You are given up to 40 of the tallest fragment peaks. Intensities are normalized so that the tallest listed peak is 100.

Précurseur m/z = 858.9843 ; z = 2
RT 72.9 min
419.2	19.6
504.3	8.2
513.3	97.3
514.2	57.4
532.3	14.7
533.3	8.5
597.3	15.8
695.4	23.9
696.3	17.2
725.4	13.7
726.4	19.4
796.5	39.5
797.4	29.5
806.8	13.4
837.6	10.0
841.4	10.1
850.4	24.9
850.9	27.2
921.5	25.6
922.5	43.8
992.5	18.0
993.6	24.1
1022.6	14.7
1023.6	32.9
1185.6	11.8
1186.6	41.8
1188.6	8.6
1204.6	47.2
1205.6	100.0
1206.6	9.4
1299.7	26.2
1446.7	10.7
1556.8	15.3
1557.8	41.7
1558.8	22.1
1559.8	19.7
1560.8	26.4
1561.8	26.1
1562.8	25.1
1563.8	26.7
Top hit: (+304.21)-NLYTPVPDGLAPR
Chance of being right: 99%
Competing matches: n/a
Calculated mass: 1715.9531 Da
Precursor error: +0.5 ppm
Explained intensity: 38%
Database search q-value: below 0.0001
Organism: Streptomyces formicae
Measured neutral mass: 1715.954 Da
Ions assigned: 513.3 -> y_5, 725.4 -> y_7, 921.5 -> y_9, 1022.6 -> y_10, 1185.6 -> y_11, 419.2 -> b_1, 532.3 -> b_2, 695.4 -> b_3, 796.5 -> b_4, 992.5 -> b_6, 1204.6 -> b_8, 1186.6 -> b_8-H2O, 504.3 -> a_2, 850.9 -> p-NH3^2+

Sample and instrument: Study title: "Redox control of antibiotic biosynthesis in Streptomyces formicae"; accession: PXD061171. Taxonomy: Streptomyces formicae. Proteolytic enzyme: trypsin. The spectra come from Orbitrap Eclipse, and fragmentation was by CID. Fragments were measured at unit resolution, so match them within 0.5 m/z.